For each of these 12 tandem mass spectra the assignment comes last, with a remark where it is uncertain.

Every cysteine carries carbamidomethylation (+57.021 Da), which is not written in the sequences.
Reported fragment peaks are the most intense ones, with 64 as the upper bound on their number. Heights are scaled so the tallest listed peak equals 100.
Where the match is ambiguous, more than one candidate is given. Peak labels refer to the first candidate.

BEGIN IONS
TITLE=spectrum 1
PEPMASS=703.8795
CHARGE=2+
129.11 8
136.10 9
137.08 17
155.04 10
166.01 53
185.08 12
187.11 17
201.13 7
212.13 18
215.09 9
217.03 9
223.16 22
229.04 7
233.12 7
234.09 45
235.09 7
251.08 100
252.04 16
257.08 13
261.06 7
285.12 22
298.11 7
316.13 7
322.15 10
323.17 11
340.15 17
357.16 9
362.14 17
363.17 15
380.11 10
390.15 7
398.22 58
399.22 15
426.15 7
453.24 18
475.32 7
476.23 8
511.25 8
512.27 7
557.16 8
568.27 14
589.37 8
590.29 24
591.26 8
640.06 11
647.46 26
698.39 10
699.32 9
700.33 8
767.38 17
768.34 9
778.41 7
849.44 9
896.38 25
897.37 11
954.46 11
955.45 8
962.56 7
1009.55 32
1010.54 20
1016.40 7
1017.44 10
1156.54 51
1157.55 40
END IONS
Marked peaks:
155.04 y1 +K[Label:13C(6)15N(2)]
212.13 y2 +G
340.15 y3 +Q
453.24 y4 +L
568.27 y5 +D
767.38 y7 +AQ
896.38 y8 +E
1009.55 y9 +I
1156.54 y10 +F
647.46 y11^2 +H
251.08 b2 +IH
398.22 b3 +F
511.25 b4 +I
954.46 b8
137.08 y1-H2O
322.15 y3-H2O
323.17 y3-NH3
233.12 b2-H2O
380.11 b3-H2O
223.16 a2
399.22 b3 isotope
768.34 y7 isotope
897.37 y8 isotope
955.45 b8 isotope
1010.54 y9 isotope
1157.55 y10 isotope
Peptide candidates:
  IHFIEAQDLQGK[Label:13C(6)15N(2)] (99%)
PTMs: a heavy SILAC label on K12
Organism: Homo sapiens

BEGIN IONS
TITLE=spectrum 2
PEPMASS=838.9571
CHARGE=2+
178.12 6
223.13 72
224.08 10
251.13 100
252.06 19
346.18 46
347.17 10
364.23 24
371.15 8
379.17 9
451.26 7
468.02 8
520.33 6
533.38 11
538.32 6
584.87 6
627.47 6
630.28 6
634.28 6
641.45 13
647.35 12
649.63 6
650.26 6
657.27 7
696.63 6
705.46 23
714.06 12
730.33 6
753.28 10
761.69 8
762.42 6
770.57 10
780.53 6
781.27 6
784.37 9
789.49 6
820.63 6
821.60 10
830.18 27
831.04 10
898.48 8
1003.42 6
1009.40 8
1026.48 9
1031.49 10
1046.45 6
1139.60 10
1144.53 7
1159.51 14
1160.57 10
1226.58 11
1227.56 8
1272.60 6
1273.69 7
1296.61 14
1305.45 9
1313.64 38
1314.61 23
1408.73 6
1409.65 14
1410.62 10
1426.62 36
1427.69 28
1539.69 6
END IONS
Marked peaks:
533.38 y4
647.35 y5 +N
784.37 y6 +H
898.48 y7 +N
1026.48 y8 +Q
1139.60 y9 +L
1226.58 y10 +S
1313.64 y11 +S
657.27 y11^2
1426.62 y12 +I
714.06 y12^2
1539.69 y13 +L
770.57 y13^2
251.13 b2 +HL
364.23 b3 +I
451.26 b4 +S
538.32 b5 +S
1144.53 b10
641.45 b11^2 +H
1409.65 b12 +Q
379.17 y3-NH3
630.28 y5-NH3
1009.40 y8-NH3
1296.61 y11-NH3
1408.73 y12-H2O
346.18 b3-H2O
520.33 b5-H2O
762.42 b7-NH3
223.13 a2
830.18 parent-H2O^2
1227.56 y10 isotope
1314.61 y11 isotope
1410.62 b12 isotope
1427.69 y12 isotope
Peptide candidates:
  HLISSLQNHNHQLK[Label:13C(6)15N(2)] (99%)
PTMs: a heavy SILAC label on K14

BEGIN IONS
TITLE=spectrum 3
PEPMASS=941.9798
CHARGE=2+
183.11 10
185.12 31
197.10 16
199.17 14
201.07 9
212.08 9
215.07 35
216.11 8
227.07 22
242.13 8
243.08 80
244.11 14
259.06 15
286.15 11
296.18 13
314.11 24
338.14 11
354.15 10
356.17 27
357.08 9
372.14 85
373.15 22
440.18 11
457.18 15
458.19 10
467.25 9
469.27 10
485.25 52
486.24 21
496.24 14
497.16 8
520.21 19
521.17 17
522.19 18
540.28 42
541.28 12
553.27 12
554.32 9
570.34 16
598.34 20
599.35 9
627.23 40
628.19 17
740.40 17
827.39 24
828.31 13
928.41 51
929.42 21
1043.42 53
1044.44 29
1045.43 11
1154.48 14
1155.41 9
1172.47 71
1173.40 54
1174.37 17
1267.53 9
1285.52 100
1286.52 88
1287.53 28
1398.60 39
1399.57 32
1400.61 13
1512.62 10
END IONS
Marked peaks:
185.12 y1 +R[Label:13C(6)15N(4)]
314.11 y2 +E
540.28 y4 +PE
627.23 y5 +S
740.40 y6 +L
827.39 y7 +S
928.41 y8 +T
1043.42 y9 +D
1172.47 y10 +E
1285.52 y11 +L
1398.60 y12 +I
243.08 b2 +LE
372.14 b3 +E
485.25 b4 +L
598.34 b5 +I
296.18 y2-H2O
1154.48 y10-H2O
1267.53 y11-H2O
354.15 b3-H2O
467.25 b4-H2O
215.07 a2
457.18 a4
570.34 a5
522.19 y4-H2O or y9^2
373.15 b3 isotope
486.24 b4 isotope
541.28 y4 isotope
599.35 b5 isotope
628.19 y5 isotope
828.31 y7 isotope
929.42 y8 isotope
1044.44 y9 isotope
1173.40 y10 isotope
1286.52 y11 isotope
1399.57 y12 isotope
Peptide candidates:
  LEELILEDTSLSPEER[Label:13C(6)15N(4)] (99%)
PTMs: a heavy SILAC label on R16
Organism: Homo sapiens

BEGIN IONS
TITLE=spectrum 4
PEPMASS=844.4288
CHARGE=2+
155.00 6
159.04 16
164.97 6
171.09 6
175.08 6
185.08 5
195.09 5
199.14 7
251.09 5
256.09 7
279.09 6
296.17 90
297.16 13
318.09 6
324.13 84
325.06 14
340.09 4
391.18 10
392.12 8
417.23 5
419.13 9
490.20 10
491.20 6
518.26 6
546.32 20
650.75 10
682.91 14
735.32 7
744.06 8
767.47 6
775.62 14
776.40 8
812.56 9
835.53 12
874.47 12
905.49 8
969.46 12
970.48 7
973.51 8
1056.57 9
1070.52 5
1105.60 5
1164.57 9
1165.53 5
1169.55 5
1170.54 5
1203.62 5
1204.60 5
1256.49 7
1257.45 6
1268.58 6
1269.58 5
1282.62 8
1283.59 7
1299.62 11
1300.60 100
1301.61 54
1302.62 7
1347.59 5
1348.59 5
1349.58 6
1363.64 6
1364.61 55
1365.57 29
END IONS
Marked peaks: nothing assigned
Peptide candidates: not identified

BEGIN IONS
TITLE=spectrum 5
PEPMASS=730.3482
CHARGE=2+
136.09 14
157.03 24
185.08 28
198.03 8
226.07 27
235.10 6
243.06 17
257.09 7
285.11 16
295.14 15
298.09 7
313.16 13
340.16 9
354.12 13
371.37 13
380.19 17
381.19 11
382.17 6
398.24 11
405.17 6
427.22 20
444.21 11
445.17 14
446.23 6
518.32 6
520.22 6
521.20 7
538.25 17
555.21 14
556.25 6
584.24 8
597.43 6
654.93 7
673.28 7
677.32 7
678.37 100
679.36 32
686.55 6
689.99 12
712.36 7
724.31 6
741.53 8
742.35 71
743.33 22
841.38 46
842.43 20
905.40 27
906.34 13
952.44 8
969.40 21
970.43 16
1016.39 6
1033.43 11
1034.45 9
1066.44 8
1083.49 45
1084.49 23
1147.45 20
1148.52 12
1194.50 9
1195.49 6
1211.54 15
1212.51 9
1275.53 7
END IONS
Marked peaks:
445.17 y3 +LM[Oxidation]R[Label:13C(6)15N(4)]
742.35 y6 +PAE
905.40 y7 +Y
1033.43 y8 +Q
1147.45 y9 +N
313.16 b3 +SPQ
555.21 b5 +NQ
724.31 y6-H2O
444.21 y7-H2O^2
1016.39 y8-NH3
295.14 b3-H2O
538.25 b5-NH3
157.03 a2
285.11 a3
185.08 b2 or y1
427.22 b4 or y3-H2O
136.09 Y immonium
743.33 y6 isotope
906.34 y7 isotope
1034.45 y8 isotope
1148.52 y9 isotope
Peptide candidates:
  SPQNQYPAELM[Oxidation]R[Label:13C(6)15N(4)] (99%)
PTMs: oxidation on M11 and a heavy SILAC label on R12
Organism: Homo sapiens

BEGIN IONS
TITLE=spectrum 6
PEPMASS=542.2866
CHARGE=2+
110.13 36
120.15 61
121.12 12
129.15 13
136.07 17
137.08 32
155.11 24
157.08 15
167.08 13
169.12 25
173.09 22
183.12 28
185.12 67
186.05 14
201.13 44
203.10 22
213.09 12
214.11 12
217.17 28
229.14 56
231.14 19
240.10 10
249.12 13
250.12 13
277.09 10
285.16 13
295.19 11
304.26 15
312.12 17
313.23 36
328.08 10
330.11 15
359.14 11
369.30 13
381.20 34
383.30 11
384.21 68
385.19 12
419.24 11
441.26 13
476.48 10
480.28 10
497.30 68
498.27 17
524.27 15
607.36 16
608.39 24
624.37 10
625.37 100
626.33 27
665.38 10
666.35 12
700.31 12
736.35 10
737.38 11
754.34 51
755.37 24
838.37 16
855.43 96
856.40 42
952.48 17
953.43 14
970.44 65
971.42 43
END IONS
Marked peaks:
185.12 y1 +R[Label:13C(6)15N(4)]
313.23 y2 +Q
384.21 y3 +A
497.30 y4 +L
249.12 y4^2
625.37 y5 +Q
754.34 y6 +E
855.43 y7 +T
970.44 y8 +D
229.14 b2 +LD
330.11 b3 +T
700.31 b6 +EQL
167.08 y1-H2O
295.19 y2-H2O
480.28 y4-NH3
736.35 y6-H2O
737.38 y6-NH3
952.48 y8-H2O
312.12 b3-H2O
441.26 b4-H2O
201.13 a2
385.19 y3 isotope
498.27 y4 isotope
626.33 y5 isotope
755.37 y6 isotope
856.40 y7 isotope
971.42 y8 isotope
Peptide candidates:
  LDTEQLAQR[Label:13C(6)15N(4)] (99%)
PTMs: a heavy SILAC label on R9
Organism: Homo sapiens

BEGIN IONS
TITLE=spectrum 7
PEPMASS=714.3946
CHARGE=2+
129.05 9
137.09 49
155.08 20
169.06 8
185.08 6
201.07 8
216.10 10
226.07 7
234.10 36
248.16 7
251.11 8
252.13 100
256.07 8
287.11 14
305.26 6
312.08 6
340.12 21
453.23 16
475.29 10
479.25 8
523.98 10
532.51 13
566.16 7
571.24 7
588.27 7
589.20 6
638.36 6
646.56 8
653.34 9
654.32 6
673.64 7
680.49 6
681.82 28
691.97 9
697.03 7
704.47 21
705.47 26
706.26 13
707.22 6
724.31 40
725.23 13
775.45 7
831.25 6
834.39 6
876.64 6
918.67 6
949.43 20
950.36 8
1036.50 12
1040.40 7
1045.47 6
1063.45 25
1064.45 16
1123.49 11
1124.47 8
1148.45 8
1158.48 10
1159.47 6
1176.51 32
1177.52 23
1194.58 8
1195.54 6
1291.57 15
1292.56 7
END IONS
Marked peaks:
155.08 y1 +K[Label:13C(6)15N(2)]
252.13 y2 +P
704.47 y6
775.45 y7 +A
1036.50 y10 +SSS
1123.49 y11 +S
1194.58 y12 +A
1291.57 y13 +P
646.56 y13^2
234.10 b2 +K[Label:13C(6)15N(2)]P
305.26 b3 +A
566.16 b6 +SSS
653.34 b7 +S
724.31 b8 +A
1063.45 b11 +PQN
1176.51 b12 +I
137.09 y1-H2O
216.10 b2-H2O
287.11 b3-H2O
1045.47 b11-H2O
1158.48 b12-H2O
475.29 y9^2 or b10^2
479.25 y4 or b5
949.43 y9 or b10
705.47 parent-H2O^2
725.23 b8 isotope
1064.45 b11 isotope
1124.47 y11 isotope
1195.54 y12 isotope
1292.56 y13 isotope
Peptide candidates:
  K[Label:13C(6)15N(2)]PASSSSAPQNIPK[Label:13C(6)15N(2)] (99%)
PTMs: a heavy SILAC label on K1 and a heavy SILAC label on K14
Organism: Homo sapiens

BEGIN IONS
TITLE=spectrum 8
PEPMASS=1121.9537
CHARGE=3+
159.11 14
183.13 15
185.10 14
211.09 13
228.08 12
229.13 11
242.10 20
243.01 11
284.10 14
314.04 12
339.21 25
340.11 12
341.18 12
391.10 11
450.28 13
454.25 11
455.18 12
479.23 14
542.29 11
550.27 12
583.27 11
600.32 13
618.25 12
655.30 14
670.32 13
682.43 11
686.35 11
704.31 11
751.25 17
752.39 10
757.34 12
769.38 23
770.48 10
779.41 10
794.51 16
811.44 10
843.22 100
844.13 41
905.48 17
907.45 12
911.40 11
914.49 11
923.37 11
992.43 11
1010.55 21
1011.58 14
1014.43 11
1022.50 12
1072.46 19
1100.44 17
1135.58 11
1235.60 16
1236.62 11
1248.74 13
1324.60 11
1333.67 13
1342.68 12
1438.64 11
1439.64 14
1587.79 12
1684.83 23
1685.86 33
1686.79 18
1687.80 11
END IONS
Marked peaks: nothing assigned
Peptide candidates: no reliable match

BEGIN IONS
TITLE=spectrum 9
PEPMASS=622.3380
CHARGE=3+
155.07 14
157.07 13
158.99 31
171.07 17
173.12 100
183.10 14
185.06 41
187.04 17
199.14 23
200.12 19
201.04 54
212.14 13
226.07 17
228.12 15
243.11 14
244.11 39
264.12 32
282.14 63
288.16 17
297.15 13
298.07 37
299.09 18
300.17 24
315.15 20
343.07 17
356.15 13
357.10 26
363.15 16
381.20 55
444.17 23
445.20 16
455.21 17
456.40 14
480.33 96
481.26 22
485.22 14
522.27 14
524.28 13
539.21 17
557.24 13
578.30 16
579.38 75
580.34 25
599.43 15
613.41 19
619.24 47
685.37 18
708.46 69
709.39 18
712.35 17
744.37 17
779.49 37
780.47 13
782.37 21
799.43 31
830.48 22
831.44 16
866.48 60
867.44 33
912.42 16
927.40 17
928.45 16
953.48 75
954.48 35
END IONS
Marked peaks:
185.06 y1 +R[Label:13C(6)15N(4)]
282.14 y2 +P
381.20 y3 +V
480.33 y4 +V
579.38 y5 +V
708.46 y6 +E
779.49 y7 +A
866.48 y8 +S
953.48 y9 +S
201.04 b2 +TV
315.15 b3 +N
444.17 b4 +E
557.24 b5 +L
685.37 b6 +Q
799.43 b7 +N
912.42 b8 +L
264.12 y2-H2O
183.10 b2-H2O
297.15 b3-H2O
298.07 b3-NH3
539.21 b5-H2O
782.37 b7-NH3
173.12 a2
481.26 y4 isotope
580.34 y5 isotope
709.39 y6 isotope
780.47 y7 isotope
867.44 y8 isotope
954.48 y9 isotope
Peptide candidates:
  TVNELQNLSSAEVVVPR[Label:13C(6)15N(4)] (99%)
PTMs: a heavy SILAC label on R17
Organism: Homo sapiens

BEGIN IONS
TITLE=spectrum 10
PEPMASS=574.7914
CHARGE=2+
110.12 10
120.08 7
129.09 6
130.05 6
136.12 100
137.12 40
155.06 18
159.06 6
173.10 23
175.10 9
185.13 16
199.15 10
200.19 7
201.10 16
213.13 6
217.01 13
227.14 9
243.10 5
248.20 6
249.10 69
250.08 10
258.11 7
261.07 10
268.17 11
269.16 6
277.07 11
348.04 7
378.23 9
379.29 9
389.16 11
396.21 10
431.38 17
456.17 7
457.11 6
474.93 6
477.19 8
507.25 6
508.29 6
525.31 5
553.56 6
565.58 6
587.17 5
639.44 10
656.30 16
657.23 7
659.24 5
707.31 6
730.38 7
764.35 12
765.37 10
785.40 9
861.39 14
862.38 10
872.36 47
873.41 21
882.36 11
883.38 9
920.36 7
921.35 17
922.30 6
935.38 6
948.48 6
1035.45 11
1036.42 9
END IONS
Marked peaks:
155.06 y1 +K[Label:13C(6)15N(2)]
268.17 y2 +L
396.21 y3 +Q
525.31 y4 +E
656.30 y5 +M
785.40 y6 +E
872.36 y7 +S
1035.45 y8 +Y
277.07 b2 +LY
378.23 y3-H2O
507.25 y4-H2O
508.29 y4-NH3
249.10 a2
136.12 Y immonium
657.23 y5 isotope
873.41 y7 isotope
1036.42 y8 isotope
Peptide candidates:
  LYSEMEQLK[Label:13C(6)15N(2)] (99%)
PTMs: a heavy SILAC label on K9
Organism: Homo sapiens

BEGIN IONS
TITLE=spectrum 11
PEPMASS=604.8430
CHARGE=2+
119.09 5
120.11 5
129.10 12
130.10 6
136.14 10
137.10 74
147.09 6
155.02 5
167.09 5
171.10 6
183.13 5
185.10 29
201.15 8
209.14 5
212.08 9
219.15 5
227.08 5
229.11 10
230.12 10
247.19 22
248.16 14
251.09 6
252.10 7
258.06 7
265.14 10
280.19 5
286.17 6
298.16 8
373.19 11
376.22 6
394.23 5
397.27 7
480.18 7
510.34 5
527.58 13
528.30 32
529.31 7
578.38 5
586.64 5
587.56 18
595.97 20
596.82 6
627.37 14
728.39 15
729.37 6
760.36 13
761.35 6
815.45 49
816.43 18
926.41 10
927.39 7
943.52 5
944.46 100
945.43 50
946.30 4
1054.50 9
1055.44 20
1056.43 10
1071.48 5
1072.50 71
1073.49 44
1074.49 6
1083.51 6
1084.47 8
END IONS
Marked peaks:
185.10 y1 +R[Label:13C(6)15N(4)]
298.16 y2 +L
397.27 y3 +V
528.30 y4 +M
627.37 y5 +V
728.39 y6 +T
815.45 y7 +S
944.46 y8 +E
1072.50 y9 +Q
265.14 b2 +K[Label:13C(6)15N(2)]Q
394.23 b3 +E
167.09 y1-H2O
280.19 y2-H2O
510.34 y4-H2O
926.41 y8-H2O
1054.50 y9-H2O
1055.44 y9-NH3
247.19 b2-H2O
376.22 b3-H2O
595.97 parent-H2O^2
529.31 y4 isotope
729.37 y6 isotope
816.43 y7 isotope
945.43 y8 isotope
1056.43 y9-NH3 isotope
1073.49 y9 isotope
Peptide candidates:
  K[Label:13C(6)15N(2)]QESTVMVLR[Label:13C(6)15N(4)] (99%)
PTMs: a heavy SILAC label on K1 and a heavy SILAC label on R10
Organism: Homo sapiens

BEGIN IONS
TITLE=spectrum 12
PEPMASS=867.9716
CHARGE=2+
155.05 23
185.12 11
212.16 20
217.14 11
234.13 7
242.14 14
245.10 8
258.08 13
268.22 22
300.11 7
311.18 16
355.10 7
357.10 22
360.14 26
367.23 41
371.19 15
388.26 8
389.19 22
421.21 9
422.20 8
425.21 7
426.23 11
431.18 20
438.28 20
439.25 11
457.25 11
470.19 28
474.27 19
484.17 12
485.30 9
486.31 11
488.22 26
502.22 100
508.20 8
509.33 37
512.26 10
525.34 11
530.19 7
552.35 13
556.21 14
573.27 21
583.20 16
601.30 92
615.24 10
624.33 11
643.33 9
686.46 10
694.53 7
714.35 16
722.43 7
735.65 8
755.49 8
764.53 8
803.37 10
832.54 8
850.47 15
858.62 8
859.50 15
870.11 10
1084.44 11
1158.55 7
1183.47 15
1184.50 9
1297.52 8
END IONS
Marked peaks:
155.05 y1 +K[Label:13C(6)15N(2)]
212.16 y2 +G
311.18 y3 +V
439.25 y4 +Q
552.35 y5 +I
722.43 y7 +AV
1158.55 y11
764.53 y16^2
850.47 b10
1084.44 b12 +YA
1183.47 b13 +V
421.21 y4-H2O
755.49 y16-H2O^2
1184.50 b13 isotope
Peptide candidates:
  AK[Label:13C(6)15N(2)]GPGGTSDAYAVIQVGK[Label:13C(6)15N(2)] (99%)
PTMs: a heavy SILAC label on K2 and a heavy SILAC label on K18
Organism: Homo sapiens

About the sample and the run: This sample is of Homo sapiens origin. Instrument for these spectra: Orbitrap Fusion. The fragment scans are low resolution (about ±0.5 m/z).